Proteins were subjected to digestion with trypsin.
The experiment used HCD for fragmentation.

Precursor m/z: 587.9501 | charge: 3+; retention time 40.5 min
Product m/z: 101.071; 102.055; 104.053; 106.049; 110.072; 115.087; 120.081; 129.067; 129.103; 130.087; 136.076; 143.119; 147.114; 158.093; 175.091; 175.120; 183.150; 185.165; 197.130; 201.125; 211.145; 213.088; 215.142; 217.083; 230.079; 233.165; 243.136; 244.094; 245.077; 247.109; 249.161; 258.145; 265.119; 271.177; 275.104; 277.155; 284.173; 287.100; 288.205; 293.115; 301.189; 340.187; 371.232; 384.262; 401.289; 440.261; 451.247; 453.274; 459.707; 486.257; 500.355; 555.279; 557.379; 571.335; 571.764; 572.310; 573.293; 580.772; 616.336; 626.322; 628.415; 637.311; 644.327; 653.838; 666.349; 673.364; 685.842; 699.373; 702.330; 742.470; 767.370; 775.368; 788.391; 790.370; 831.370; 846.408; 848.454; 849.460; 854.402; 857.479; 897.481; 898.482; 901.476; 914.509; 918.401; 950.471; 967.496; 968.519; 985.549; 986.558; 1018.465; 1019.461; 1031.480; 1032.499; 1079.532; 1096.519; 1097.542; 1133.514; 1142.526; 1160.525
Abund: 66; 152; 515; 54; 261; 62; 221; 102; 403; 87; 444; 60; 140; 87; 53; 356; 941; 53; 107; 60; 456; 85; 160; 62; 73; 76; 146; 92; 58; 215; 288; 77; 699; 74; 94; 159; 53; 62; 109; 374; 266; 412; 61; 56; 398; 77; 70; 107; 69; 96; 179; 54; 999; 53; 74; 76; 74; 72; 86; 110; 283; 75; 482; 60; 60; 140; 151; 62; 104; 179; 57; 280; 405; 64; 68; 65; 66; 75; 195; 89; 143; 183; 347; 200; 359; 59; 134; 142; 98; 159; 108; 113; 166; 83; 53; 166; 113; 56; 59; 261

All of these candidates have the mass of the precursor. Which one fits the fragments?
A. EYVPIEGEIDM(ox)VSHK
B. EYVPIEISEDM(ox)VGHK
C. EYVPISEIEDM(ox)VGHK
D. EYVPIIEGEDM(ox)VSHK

EYVPIEISEDM(ox)VGHK, option B. Totals of matched b and y ions: 9 for A, 13 for B, 10 for C and 10 for D.

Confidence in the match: good
Fragment ions:
mz,ion
265.119,a2
104.053,imm M
136.076,imm Y
340.187,int(PIE)
129.103,y1-H2O
293.115,b2
918.401,y8
110.072,imm H
1160.525,y10
854.402,y8-CH4SO
1031.480,y9
102.055,a1
685.842,y12^2
147.114,y1
453.274,int(PIEI)
702.330,y6
275.104,b2-H2O
130.087,y1-NH3
440.261,y4
637.311,y11^2
571.764,y10-H2O^2
580.772,y10^2
459.707,y8^2
831.370,y7
653.838,y12-CH4SO^2
1142.526,y10-H2O
767.370,y7-CH4SO
284.173,y2
Probable co-eluting peptide: KELDSAMAGDNAGVLLR (3+), giving y1 175.120, b2 258.145, y2 288.205, b3 371.232, y3 401.289, b4 486.257, y4 500.355, y5 557.379, b5 573.293, y6 628.415, b6 644.327, b7 775.368, b8 846.408, y9 914.509, y10 985.549